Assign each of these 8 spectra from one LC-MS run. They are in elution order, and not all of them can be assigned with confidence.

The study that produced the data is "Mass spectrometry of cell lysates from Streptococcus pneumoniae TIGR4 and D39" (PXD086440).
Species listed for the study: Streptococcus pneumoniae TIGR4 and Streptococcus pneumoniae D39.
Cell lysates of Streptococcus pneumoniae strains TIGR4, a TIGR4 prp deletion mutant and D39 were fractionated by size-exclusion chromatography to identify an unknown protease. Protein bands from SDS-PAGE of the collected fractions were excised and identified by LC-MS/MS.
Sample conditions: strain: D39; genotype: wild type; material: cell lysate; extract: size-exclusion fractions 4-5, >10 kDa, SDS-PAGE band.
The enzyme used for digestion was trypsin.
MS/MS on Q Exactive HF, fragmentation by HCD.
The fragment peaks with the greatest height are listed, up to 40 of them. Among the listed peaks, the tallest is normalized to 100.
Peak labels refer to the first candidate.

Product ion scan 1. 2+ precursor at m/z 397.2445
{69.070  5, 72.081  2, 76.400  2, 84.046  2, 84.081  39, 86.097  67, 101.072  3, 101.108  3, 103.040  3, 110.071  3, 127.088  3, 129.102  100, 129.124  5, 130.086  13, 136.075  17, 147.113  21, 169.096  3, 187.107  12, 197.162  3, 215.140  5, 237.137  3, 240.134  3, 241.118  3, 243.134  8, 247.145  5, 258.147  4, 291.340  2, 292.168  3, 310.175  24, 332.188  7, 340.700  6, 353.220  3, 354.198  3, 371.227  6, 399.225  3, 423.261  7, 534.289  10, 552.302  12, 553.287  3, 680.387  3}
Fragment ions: 147.113: y1; 310.175: y2; 423.261: y3; 680.387: y6; 340.700: y6^2; 371.227: b4; 129.102: y1-H2O; 130.086: y1-NH3; 332.188: y6-NH3^2; 353.220: b4-H2O; 84.081: K-NH3 immonium; 86.097: L/I immonium; 101.108: K immonium; 136.075: Y immonium
Sequences that fit:
  ILSGLYK	tentative, 50%

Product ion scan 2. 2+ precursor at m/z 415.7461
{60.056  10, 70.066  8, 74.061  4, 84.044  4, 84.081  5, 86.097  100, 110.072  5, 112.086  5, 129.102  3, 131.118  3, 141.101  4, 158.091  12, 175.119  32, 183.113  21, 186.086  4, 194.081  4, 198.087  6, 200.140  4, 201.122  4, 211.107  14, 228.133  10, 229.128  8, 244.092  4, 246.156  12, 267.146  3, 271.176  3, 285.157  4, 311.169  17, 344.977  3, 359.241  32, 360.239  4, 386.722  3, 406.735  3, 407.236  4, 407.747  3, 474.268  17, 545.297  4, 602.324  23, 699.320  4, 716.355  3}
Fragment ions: no ion series assigned
Sequences that fit: none found

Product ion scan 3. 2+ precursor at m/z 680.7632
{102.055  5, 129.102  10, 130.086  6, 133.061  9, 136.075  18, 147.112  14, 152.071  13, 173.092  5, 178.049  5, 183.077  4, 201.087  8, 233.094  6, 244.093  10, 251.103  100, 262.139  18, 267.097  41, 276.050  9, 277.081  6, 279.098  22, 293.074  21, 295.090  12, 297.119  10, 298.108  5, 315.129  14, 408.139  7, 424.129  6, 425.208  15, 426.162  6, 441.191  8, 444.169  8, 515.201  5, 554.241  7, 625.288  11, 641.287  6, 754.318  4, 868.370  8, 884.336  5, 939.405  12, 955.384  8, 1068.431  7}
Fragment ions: no ion series assigned
Sequences that fit: no reliable match

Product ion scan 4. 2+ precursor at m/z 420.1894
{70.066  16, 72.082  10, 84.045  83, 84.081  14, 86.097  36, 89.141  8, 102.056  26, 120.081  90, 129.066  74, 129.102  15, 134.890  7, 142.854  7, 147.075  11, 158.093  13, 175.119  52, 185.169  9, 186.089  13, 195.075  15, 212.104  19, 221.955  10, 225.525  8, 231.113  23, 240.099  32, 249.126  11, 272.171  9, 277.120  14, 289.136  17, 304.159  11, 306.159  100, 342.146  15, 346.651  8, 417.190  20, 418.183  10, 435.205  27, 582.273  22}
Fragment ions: no ion series assigned
Sequences that fit: none found

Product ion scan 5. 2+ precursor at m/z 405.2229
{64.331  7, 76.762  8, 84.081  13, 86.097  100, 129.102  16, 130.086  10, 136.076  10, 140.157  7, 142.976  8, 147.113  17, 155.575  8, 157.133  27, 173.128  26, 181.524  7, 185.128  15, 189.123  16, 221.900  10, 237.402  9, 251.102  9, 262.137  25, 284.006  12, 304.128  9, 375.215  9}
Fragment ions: no ion series assigned
Sequences that fit: not identified

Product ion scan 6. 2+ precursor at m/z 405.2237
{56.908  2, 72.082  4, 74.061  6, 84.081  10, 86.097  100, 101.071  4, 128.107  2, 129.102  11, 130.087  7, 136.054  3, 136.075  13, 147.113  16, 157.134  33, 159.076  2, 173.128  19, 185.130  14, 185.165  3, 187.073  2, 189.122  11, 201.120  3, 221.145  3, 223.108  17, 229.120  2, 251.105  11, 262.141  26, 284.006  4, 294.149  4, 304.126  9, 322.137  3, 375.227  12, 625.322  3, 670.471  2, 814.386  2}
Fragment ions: no ion series assigned
Sequences that fit: unassigned

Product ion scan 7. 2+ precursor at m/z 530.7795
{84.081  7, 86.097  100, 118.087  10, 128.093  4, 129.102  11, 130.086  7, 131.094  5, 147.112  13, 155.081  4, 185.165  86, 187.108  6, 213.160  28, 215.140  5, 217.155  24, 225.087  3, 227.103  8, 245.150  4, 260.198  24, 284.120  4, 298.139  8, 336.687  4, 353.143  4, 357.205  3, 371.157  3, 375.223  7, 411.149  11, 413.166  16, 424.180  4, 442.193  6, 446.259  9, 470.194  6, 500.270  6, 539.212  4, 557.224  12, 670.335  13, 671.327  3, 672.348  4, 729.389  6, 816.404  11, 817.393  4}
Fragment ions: no ion series assigned
Sequences that fit: no reliable match

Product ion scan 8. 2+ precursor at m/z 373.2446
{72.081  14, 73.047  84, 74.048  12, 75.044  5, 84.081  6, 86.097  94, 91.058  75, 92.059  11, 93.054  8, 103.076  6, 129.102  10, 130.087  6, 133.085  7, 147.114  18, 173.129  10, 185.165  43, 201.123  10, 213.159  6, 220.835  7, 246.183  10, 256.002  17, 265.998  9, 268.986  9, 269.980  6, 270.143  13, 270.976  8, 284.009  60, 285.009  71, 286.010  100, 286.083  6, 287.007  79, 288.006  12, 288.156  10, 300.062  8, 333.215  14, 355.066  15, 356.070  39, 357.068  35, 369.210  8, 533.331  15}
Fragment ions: 147.114: y1; 246.183: y2; 333.215: y3; 533.331: y5; 213.159: b2; 129.102: y1-H2O; 130.087: y1-NH3; 185.165: a2; 288.156: int SIS; 72.081: V immonium; 84.081: K-NH3 immonium; 86.097: L/I immonium
Sequences that fit:
  IVSISVK	tentative, 40%